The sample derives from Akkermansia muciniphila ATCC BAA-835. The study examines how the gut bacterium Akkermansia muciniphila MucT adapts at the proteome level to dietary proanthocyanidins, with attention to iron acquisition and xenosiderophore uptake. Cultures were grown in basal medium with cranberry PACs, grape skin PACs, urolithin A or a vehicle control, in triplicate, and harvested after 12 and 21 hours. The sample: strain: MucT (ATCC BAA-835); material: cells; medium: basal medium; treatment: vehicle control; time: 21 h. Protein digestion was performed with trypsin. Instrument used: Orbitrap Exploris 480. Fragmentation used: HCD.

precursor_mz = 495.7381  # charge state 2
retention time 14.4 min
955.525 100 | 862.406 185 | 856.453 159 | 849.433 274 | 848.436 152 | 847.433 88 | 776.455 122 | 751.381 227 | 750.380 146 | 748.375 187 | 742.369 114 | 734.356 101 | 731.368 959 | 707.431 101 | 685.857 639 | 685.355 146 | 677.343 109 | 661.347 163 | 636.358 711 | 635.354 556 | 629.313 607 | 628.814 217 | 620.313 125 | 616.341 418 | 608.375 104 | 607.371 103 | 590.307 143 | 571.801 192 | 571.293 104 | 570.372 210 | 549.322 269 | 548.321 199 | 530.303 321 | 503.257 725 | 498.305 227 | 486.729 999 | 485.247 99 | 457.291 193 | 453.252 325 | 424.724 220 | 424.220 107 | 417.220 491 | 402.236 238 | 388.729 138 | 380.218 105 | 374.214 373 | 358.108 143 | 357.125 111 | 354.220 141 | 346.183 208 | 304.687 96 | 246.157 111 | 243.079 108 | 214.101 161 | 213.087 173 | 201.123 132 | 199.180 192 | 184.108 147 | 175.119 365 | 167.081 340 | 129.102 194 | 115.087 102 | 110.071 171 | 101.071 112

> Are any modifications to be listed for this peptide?
No modifications to list.

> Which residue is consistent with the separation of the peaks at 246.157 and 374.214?
Gap 128.057: glutamine (Q), residue mass 128.059.

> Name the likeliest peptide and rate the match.
QMDLEQAR [confident]

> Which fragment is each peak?
a1 at 101.071, y1 at 175.119, b2-NH3 at 243.079, y2 at 246.157, b3-H2O at 357.125, b3-NH3 at 358.108, y3 at 374.214, y4-H2O at 485.247, prec-H2O²⁺ at 486.729, y4 at 503.257, y5 at 616.341, y6 at 731.368, y7 at 862.406
Probably co-isolated: LIDRHPDSPLYR/3 at m/z 494.60, with b4 at 498.305, y4 at 548.321, y5 at 635.354, y6 at 750.380, y7 at 847.433